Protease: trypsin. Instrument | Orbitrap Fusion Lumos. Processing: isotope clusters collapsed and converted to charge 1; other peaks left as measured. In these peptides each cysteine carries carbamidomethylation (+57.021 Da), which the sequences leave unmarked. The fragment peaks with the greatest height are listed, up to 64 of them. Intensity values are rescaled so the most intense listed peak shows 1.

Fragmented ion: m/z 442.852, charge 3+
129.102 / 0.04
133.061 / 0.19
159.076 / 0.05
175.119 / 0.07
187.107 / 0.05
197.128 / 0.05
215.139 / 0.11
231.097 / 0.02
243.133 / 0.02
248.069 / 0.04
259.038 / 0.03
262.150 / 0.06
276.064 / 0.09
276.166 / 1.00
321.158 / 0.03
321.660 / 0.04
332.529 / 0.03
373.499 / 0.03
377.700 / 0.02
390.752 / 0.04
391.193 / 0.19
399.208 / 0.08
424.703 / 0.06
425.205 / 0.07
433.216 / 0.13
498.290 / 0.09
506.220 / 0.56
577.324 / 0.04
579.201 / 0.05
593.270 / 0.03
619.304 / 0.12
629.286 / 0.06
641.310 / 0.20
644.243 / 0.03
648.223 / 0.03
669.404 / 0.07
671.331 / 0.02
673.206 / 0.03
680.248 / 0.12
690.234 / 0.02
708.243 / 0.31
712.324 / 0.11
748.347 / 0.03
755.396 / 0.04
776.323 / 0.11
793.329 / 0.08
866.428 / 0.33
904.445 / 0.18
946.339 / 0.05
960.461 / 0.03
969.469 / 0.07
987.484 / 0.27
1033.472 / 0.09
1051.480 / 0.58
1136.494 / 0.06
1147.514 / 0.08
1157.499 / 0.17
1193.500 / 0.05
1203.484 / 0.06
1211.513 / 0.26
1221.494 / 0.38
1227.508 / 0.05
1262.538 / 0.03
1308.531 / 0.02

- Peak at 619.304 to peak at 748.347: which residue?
  The spacing comes out at 129.043. That corresponds to glutamate (E), residue mass 129.043.

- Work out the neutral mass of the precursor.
  1325.534 Da. Working: subtract the proton mass 1.00728 from the m/z, then multiply by 3.

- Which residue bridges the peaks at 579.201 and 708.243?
  The separation is 129.042, consistent with glutamate (E) at residue mass 129.043.

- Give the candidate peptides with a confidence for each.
  DCM[+15.9949]RELDDTR, probability 0.99

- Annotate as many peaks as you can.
  y1 = 175.12, internal EL-28 = 215.14, internal EL = 243.13, a2 = 248.07, b2 = 276.06, y2 = 276.17, y3 = 391.19, y4 = 506.22, b4 = 579.20, y5 = 619.30, b5-64 = 644.24, a5 = 680.25, b5-18 = 690.23, b5 = 708.24, y6 = 748.35, y7 = 904.45, y8-64 = 987.48, y8-18 = 1033.47, y8 = 1051.48, y9-64 = 1147.51, y9-18 = 1193.50, y9 = 1211.51